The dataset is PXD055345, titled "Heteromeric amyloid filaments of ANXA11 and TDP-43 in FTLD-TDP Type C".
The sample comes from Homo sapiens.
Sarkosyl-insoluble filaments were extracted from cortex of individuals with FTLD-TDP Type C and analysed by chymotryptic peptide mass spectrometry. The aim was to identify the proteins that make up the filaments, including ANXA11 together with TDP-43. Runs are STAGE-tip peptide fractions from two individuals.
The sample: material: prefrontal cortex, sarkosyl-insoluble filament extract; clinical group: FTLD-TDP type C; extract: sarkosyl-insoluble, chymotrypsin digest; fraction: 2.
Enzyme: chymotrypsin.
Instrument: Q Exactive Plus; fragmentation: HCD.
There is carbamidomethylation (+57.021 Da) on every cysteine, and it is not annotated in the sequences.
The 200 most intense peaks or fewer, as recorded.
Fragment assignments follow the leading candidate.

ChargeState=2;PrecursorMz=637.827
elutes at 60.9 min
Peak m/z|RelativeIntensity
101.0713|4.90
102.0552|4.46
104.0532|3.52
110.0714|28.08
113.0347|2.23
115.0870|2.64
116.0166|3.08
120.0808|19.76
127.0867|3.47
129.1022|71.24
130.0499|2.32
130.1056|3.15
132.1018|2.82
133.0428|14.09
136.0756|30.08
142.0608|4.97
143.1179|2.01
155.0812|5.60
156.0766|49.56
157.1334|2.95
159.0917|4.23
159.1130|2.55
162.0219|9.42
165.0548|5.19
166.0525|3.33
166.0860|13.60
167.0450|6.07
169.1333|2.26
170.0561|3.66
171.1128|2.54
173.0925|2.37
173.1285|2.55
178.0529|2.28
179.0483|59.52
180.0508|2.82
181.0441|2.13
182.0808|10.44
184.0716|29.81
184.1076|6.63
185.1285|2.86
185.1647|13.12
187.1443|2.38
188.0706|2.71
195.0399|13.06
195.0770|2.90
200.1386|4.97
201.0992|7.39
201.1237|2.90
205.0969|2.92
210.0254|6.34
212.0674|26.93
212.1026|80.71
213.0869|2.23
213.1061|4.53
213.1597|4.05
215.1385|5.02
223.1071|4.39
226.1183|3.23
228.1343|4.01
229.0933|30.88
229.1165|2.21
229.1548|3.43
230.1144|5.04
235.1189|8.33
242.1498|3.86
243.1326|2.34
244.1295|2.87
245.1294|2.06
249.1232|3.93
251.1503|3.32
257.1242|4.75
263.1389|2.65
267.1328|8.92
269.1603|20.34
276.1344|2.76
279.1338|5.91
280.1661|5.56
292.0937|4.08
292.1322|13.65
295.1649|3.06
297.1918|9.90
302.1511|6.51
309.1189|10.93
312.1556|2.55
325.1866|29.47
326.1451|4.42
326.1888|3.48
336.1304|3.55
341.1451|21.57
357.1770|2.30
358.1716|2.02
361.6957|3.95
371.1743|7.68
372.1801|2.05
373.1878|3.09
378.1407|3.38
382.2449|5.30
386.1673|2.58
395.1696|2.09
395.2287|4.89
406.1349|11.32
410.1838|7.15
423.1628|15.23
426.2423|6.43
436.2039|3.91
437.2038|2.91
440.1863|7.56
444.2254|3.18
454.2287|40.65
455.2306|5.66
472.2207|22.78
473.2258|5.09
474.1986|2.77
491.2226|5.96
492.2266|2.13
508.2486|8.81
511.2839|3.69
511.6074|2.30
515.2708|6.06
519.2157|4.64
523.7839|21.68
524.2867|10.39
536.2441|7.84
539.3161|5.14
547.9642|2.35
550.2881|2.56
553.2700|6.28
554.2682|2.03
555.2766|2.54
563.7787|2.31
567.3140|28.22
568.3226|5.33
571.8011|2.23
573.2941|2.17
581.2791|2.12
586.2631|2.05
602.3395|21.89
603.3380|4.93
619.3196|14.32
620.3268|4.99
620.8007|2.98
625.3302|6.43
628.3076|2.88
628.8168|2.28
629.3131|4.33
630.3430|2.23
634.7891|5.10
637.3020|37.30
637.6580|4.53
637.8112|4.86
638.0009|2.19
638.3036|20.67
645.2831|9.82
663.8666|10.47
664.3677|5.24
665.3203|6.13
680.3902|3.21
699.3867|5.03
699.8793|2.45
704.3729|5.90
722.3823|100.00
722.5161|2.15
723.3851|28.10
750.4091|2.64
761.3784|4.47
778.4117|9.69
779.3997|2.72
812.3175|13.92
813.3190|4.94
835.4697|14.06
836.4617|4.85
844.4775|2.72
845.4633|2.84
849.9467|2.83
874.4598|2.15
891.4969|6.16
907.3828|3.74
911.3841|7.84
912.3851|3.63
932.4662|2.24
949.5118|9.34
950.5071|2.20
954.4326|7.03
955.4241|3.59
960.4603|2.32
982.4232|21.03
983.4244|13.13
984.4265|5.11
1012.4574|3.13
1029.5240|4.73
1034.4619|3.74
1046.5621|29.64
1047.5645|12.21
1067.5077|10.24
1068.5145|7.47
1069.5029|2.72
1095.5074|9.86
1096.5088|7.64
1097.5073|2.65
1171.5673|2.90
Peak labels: {"722.3823": "y6", "156.0766": "y1", "454.2287": "int(IPNE)", "229.0933": "b2", "1046.5621": "y9", "325.1866": "int(PNI)", "567.3140": "int(PNEII)", "723.3851": "y6 iso1", "110.0714": "Imm-H", "212.0674": "b2-NH3", "523.7839": "y9++", "341.1451": "int(PNE)", "269.1603": "y2", "423.1628": "b4-NH3", "835.4697": "y7", "1047.5645": "y9 iso1", "309.1189": "b3-NH3", "524.2867": "y9++ iso1", "949.5118": "y8", "536.2441": "b5-NH3", "440.1863": "b4", "201.0992": "a2", "625.3302": "y5", "553.2700": "b5", "665.3203": "int(PNIPNE)", "515.2708": "y9-NH3++", "704.3729": "y6-H2O", "455.2306": "int(IPNE) iso1", "568.3226": "int(PNEII) iso1", "382.2449": "y3", "102.0552": "Imm-E", "326.1451": "b3", "629.3131": "precursor-NH3++", "361.6957": "y6++", "511.2839": "y4", "326.1888": "int(PNI) iso1", "251.1503": "y2-H2O", "357.1770": "int(NEI)", "571.8011": "y10-H2O++", "950.5071": "y8 iso1", "554.2682": "b5 iso1"}
Best candidate: NNPNIPNEIIH, very high, 99%
Modifications: none | Matched intensity: 36% | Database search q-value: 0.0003 | Protein match: Heterogeneous nuclear ribonucleoprotein M (HNRNPM, P52272) | Protein's organism: Homo sapiens | Precursor neutral mass: 1273.639 Da | Cleavage: one end was not made by the enzyme | Residues the ladder does not order: none